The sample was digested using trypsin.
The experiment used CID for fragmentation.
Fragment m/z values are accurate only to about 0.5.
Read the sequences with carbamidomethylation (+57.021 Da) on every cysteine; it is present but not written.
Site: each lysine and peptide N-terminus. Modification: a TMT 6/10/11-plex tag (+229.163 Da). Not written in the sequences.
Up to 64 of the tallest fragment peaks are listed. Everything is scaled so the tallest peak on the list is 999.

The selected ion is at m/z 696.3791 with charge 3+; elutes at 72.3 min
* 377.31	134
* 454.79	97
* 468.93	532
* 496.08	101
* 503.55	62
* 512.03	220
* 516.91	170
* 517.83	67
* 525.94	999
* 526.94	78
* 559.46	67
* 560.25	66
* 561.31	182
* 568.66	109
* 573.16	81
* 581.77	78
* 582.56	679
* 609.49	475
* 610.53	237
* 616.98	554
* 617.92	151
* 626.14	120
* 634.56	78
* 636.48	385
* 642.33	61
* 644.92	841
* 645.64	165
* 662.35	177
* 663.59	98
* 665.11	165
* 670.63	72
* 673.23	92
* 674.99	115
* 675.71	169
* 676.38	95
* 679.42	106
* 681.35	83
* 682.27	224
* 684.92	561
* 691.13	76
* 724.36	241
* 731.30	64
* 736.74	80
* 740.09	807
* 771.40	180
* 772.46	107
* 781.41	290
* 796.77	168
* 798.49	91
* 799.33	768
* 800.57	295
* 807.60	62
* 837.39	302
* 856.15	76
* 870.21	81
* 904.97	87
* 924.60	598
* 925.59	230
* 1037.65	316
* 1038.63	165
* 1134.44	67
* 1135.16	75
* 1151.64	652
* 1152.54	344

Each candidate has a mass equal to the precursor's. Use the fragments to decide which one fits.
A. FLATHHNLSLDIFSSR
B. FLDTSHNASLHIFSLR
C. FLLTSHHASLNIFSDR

FLATHHNLSLDIFSSR, option A.

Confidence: 0.99
Fragment assignments: 377.31: b1, 468.93: b6^2+, 496.08: y4, 525.94: b7^2+, 561.31: b3, 582.56: b8^2+, 609.49: y5 or b14^3+, 616.98: b9-H2O^2+, 626.14: b9^2+, 644.92: y11^2+, 662.35: b4, 682.27: b10^2+, 724.36: y6, 740.09: b11^2+, 781.41: b5-H2O, 796.77: b12^2+, 799.33: y14^2+ or b5, 837.39: y7, 856.15: y15^2+, 870.21: b13^2+, 924.60: y8, 925.59: y8 13C, 1037.65: y9, 1038.63: y9 13C, 1151.64: y10, 1152.54: y10 13C